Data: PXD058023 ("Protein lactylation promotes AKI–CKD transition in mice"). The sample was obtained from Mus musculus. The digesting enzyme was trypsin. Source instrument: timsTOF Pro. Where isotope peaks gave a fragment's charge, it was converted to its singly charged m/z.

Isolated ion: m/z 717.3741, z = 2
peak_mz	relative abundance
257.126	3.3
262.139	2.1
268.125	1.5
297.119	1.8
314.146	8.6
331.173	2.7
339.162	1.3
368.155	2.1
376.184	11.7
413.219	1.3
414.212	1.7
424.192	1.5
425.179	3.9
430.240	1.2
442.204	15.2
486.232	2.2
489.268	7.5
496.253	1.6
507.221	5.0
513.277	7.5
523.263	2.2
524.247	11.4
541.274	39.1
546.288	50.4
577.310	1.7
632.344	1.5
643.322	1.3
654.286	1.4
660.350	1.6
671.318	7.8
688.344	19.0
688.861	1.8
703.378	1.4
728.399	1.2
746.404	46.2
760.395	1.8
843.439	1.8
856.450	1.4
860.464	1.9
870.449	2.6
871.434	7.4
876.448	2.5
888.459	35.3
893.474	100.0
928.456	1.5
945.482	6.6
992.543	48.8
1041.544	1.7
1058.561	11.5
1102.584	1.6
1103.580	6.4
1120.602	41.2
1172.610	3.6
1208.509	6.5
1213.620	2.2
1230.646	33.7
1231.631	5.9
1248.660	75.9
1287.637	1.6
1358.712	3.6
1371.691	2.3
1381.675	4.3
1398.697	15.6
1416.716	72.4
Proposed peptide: GQQQVFK[Lactyl]GLNDK
Match probability: 0.90
Other candidates: none found
Modifications: lactylation on K7
Calculated mass: 1432.7310 Da
Precursor error: +1.8 ppm
Share of listed intensity explained: 83%
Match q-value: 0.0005
Organism: Mus musculus
Measured neutral mass: 1432.734 Da
Residues the ladder does not order: none
Identified fragments: [(257.13, "int. QQ"), (262.14, "y2"), (297.12, "b3-NH3"), (314.15, "b3"), (376.18, "y3"), (414.21, "a4"), (424.19, "b4-H2O"), (425.18, "b4-NH3"), (442.20, "b4"), (489.27, "y4"), (513.28, "a5"), (523.26, "b5-H2O"), (524.25, "b5-NH3"), (541.27, "b5"), (546.29, "y5"), (660.35, "a6"), (671.32, "b6-NH3"), (688.34, "b6"), (688.86, "y11++"), (728.40, "y6-H2O"), (746.40, "y6"), (860.46, "a7"), (870.45, "b7-H2O"), (871.43, "b7-NH3"), (876.45, "y7-NH3"), (888.46, "b7"), (893.47, "y7"), (928.46, "b8-NH3"), (945.48, "b8"), (992.54, "y8"), (1041.54, "b9-NH3"), (1058.56, "b9"), (1102.58, "y9-H2O"), (1103.58, "y9-NH3"), (1120.60, "y9"), (1172.61, "b10"), (1230.65, "y10-H2O"), (1231.63, "y10-NH3"), (1248.66, "y10"), (1287.64, "b11"), (1358.71, "y11-H2O")]